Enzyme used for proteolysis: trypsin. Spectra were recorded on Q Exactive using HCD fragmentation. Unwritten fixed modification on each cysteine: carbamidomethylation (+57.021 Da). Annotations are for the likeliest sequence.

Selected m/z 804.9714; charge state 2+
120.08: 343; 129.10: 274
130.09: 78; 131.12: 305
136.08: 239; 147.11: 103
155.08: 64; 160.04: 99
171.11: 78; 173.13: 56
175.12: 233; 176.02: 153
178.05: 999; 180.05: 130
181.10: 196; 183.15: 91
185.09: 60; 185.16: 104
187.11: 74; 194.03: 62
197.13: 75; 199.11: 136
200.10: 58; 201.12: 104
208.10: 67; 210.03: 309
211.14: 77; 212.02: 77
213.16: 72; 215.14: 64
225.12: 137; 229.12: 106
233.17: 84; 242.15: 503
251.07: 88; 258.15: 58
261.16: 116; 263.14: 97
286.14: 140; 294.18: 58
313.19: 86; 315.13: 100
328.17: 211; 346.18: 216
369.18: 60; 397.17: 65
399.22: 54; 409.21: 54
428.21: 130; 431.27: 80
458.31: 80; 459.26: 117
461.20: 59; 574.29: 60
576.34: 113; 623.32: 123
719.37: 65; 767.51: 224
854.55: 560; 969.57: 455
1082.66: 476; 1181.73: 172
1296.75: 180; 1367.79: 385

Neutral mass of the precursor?
Mass (neutral) 1607.928 Da, computed as (m/z − 1.00728) × 2.

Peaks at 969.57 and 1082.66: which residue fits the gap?
Gap: 113.09 | Match: leucine or isoleucine (L/I) | Residue mass: 113.08

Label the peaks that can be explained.
175.12 (y1); 225.12 (b2-NH3); 242.15 (b2); 286.14 (internal ADV); 313.19 (b3); 315.13 (internal QAD); 399.22 (internal ADVL); 428.21 (b4); 458.31 (y4); 767.51 (y7); 854.55 (y8); 969.57 (y9); 1082.66 (y10); 1181.73 (y11); 1296.75 (y12); 1367.79 (y13)

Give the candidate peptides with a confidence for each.
LQADVLN(deam)SPLVIVAR
Reliability: near certain, 99%

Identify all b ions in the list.
b2, b3 and b4.